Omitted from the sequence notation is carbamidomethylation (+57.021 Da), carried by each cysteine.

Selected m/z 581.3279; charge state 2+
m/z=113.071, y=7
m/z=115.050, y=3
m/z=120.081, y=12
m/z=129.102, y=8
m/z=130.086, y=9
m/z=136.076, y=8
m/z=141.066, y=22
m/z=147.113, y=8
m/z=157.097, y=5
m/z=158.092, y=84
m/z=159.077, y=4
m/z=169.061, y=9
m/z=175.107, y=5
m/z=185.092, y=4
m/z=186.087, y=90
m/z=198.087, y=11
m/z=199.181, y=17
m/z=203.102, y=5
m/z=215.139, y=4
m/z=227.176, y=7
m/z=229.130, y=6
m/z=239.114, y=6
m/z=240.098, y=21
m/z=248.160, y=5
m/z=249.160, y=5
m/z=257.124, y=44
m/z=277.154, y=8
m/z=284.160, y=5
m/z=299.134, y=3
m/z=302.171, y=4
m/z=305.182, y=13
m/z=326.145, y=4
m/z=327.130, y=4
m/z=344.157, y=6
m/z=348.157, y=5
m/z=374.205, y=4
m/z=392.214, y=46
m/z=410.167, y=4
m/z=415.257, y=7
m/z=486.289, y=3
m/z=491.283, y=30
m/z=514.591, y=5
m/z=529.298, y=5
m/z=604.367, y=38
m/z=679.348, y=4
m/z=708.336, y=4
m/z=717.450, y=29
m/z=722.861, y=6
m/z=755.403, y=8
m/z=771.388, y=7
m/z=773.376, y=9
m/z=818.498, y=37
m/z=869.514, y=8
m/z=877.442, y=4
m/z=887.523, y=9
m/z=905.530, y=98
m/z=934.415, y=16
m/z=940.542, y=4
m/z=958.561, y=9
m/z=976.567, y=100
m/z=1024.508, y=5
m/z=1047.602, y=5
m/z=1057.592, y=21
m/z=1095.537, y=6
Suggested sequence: NAASTLLVSGTK
P(correct): 99%
Mods: none
Elemental formula: C49H88N14O18
Share of listed intensity explained: 80%
Bonds covered: 11 of 11
Protein match: Protein FAN (NSMAF, Q92636)
Location: 772-783
Taxon: Homo sapiens
Order taken from the database: none
Ion assignments:
mz,ion
976.567,y10
905.530,y9
186.087,b2
158.092,a2
392.214,y4
257.124,b3
604.367,y6
818.498,y8
491.283,y5
717.450,y7
141.066,internal AS-18
240.098,b3-17
199.181,internal LL-28
305.182,y3
958.561,y10-18
887.523,y9-18
130.086,y1-17
169.061,b2-17
129.102,y1-18
147.113,y1
415.257,internal STLL
227.176,internal LL
229.130,a3
344.157,b4
239.114,b3-18
284.160,internal STL-18
248.160,y2
1047.602,y11
159.077,internal AS
327.130,b4-17
326.145,b4-18
374.205,y4-18
302.171,internal STL
215.139,internal TL

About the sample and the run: Biological source: Homo sapiens. Peptides were fragmented with HCD.